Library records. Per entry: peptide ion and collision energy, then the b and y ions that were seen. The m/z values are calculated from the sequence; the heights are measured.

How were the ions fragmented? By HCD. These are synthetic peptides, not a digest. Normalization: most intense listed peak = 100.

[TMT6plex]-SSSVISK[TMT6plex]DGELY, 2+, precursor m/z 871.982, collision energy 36
182.081|3% [y1] 295.165|2% [y2] 317.202|25% [b1] 404.234|22% [b2] 491.266|57% [b3]
574.358|14% [b7²⁺] 590.335|74% [b4] 631.871|100% [b8²⁺] 660.382|21% [b9²⁺] 703.419|53% [b5]
724.904|91% [b10²⁺] 781.445|23% [b11²⁺] 790.451|39% [b6] 953.514|13% [y6] 1040.546|33% [y7]
1153.630|17% [y8] 1252.699|5% [y9] 1339.731|6% [y10] 1426.763|7% [y11] 1448.800|1% [b10]

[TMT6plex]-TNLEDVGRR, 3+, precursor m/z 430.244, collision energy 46
166.114|2% [y2²⁺] 175.119|90% [y1] 194.624|7% [y3²⁺] 244.159|57% [y4²⁺] 301.672|4% [y5²⁺]
331.218|76% [b1] 388.242|9% [y3] 422.735|2% [y7²⁺] 445.261|100% [b2] 487.310|5% [y4]
558.345|14% [b3] 602.337|2% [y5] 687.387|5% [b4] 731.379|1% [y6] 802.414|9% [b5]

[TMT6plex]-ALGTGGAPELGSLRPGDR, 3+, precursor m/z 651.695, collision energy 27
175.119|100% [y1] 485.775|67% [y9²⁺] 757.441|33% [b7] 889.984|100% [b17²⁺]

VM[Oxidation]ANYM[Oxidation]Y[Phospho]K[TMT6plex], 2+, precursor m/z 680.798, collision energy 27
247.111|100% [b2] 318.148|60% [b3] 376.276|44% [y1] 432.191|44% [b4] 465.206|38% [y4²⁺]
522.227|24% [y5²⁺] 557.746|84% [y6²⁺] 595.254|22% [b5] 619.305|70% [y2] 631.263|33% [y7²⁺]
766.341|81% [y3] 929.404|67% [y4] 1043.447|39% [y5] 1114.484|77% [y6]

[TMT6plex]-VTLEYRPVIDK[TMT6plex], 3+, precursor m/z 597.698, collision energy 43
329.239|51% [b1] 376.276|100% [y1] 400.758|5% [y5²⁺] 430.286|41% [b2] 478.808|3% [y6²⁺]
491.303|33% [y2] 496.292|16% [b6²⁺] 543.370|32% [b3] 544.819|1% [b7²⁺] 560.340|31% [y7²⁺]
594.353|2% [b8²⁺] 604.387|32% [y3] 650.895|2% [b9²⁺] 672.413|61% [b4] 681.403|2% [y9²⁺]
703.455|9% [y4] 708.408|14% [b10²⁺] 731.927|9% [y10²⁺] 800.508|40% [y5] 835.476|10% [b5]
1187.699|2% [b8] 1462.847|2% [y10]

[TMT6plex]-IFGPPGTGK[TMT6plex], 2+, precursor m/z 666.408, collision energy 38
343.254|100% [b1] 344.713|6% [y5²⁺] 376.276|33% [y1] 393.240|27% [y6²⁺] 433.297|21% [y2]
490.323|49% [b2] 534.345|9% [y3] 547.344|55% [b3] 591.366|12% [y4] 644.397|14% [b4]
688.419|49% [y5] 785.472|69% [y6] 798.471|6% [b6] 842.493|57% [y7] 899.519|4% [b7]
956.540|2% [b8] 989.562|58% [y8]

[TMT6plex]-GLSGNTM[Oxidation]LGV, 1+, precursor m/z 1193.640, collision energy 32
287.192|26% [b1] 288.192|1% [y3] 400.276|56% [b2] 435.227|3% [y4] 487.308|57% [b3]
536.275|1% [y5] 544.329|32% [b4] 658.372|86% [b5] 759.420|100% [b6] 794.371|1% [y8]
906.455|46% [b7] 907.455|2% [y9] 1019.539|25% [b8] 1076.561|14% [b9]

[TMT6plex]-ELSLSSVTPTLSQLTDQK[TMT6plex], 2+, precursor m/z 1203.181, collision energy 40
359.213|89% [b1] 376.276|59% [y1] 472.297|53% [b2] 504.334|100% [y2] 559.329|91% [b3]
619.361|32% [y3] 672.413|46% [b4] 720.409|36% [y4] 759.445|45% [b5] 833.493|20% [y5]
846.477|57% [b6] 945.545|28% [b7] 961.552|9% [y6] 1046.593|37% [b8] 1048.584|29% [y7]
1161.668|9% [y8] 1244.694|8% [b10] 1359.768|28% [y10] 1460.816|10% [y11]